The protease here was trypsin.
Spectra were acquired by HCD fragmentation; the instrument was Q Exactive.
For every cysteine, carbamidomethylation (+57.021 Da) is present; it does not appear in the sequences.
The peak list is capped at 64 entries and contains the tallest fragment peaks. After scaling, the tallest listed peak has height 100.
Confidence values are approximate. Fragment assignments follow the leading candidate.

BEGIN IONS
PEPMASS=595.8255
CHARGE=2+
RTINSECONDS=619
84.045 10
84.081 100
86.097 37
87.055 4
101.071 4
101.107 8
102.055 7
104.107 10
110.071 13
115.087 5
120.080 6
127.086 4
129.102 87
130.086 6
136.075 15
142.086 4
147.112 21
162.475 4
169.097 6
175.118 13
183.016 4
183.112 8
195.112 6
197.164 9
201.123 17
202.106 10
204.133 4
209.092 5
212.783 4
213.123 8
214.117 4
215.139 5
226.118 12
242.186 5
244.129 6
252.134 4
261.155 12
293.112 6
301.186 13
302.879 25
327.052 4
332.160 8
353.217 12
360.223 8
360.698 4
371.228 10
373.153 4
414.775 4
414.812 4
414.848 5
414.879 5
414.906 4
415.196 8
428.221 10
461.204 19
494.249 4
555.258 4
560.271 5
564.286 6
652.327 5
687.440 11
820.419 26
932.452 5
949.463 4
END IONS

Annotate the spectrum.
y_1+ = 147.112 | y_2+ = 261.155 | y_3+ = 360.223 | y_5+ = 652.327 | y_7+ = 820.419 | y_8+ = 949.463 | b_2+ = 242.186 | b_3+ = 371.228 | y_1-H2O+ = 129.102 | y_1-NH3+ = 130.086 | y_2-NH3+ = 244.129 | b_3-H2O+ = 353.217 | a_1+ = 101.107 | internal PAY = 332.160 | internal EPAY = 461.204 | internal PAYQ[+0.9840]V = 560.271 | imm(E-H2O) = 84.045 | imm(K-NH3) = 84.081 | imm(L/I) = 86.097 | imm(N) = 87.055 | imm(E) = 102.055 | imm(Y) = 136.075

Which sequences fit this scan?
KLEPAYQ[+0.9840]VNK
Probability: 98%

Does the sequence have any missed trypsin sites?
n = 1; after K1.

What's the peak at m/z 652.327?
m/z 652.327 corresponds to y_5+, i.e. the last 5 residues (YQVNK), charge 1+.

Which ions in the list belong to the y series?
y1, y2, y3, y5, y7 and y8.

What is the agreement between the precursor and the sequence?
With a calculated m/z of 595.8244, the error comes to +1.8 ppm.